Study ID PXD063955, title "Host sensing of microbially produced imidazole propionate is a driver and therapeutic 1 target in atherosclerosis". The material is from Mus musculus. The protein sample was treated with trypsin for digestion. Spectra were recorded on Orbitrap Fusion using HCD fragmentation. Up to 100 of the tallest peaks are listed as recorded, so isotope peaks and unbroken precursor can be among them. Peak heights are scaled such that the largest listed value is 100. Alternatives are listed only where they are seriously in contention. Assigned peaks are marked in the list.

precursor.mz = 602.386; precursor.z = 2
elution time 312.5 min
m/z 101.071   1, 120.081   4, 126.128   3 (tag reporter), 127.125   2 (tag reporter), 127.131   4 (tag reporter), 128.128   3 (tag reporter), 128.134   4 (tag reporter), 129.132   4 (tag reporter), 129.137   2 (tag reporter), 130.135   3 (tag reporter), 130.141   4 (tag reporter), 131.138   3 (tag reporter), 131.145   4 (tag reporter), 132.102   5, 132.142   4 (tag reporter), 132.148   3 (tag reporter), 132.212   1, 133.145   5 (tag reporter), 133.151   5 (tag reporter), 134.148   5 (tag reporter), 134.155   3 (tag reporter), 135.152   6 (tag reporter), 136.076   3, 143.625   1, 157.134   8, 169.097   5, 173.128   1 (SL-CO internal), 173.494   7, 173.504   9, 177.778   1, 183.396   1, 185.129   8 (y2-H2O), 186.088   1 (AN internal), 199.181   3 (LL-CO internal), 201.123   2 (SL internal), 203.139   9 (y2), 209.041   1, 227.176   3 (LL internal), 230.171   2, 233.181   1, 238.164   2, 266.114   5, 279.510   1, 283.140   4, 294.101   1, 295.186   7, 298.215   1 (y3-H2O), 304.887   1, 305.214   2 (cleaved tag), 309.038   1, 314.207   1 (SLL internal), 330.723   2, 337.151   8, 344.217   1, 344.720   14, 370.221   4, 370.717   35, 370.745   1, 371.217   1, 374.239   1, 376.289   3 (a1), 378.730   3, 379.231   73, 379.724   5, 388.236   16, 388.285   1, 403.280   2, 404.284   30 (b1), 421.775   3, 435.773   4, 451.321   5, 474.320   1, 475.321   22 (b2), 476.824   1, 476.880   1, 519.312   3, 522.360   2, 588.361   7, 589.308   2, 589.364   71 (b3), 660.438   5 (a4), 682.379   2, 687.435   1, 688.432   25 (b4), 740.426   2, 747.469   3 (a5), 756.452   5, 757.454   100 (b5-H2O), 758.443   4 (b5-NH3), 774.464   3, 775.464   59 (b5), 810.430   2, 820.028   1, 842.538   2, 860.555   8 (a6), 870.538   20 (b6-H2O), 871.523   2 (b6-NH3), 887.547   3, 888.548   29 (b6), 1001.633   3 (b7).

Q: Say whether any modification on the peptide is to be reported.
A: Yes, this peptide carries a TMTpro tag on the N-terminus.

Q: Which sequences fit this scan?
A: [+304.2071]-VANVSLLAL [99%]